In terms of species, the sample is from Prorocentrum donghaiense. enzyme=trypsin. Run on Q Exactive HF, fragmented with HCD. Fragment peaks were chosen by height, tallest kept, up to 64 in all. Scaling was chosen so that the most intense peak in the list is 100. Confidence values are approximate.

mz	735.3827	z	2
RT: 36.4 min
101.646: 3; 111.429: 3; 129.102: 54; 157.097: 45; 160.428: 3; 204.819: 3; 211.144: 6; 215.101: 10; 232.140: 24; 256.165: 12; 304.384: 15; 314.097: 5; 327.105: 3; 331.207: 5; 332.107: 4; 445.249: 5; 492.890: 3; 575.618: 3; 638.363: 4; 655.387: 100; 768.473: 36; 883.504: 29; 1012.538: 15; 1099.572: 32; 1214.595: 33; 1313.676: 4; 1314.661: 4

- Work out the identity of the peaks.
  232.14: y2; 331.21: y3; 445.25: y4; 655.39: y6; 768.47: y7; 883.50: y8; 1012.54: y9; 1099.57: y10; 1214.60: y11; 1313.68: y12; 157.10: b2; 256.17: b3; 638.36: y6-NH3; 129.10: a2; 211.14: internal-LP; 215.10: internal-VD; 314.10: internal-DSE-H2O; 332.11: internal-DSE

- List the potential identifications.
  GVVDSEDLPLNVGR
Confidence in the match: 99%

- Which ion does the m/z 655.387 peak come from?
  m/z 655.387 is assigned as y6, that is, the last 6 residues (PLNVGR), charge 1+.

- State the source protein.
  Histidine kinase/HSP90-like ATPase domain-containing protein (PCOR1329_LOCUS72176, A0ABN9X1L7, Prorocentrum cordatum), residues 899 to 912; number of other genes with the same peptide: 1.

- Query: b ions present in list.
  b2 and b3.

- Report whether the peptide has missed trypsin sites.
  No missed cleavages.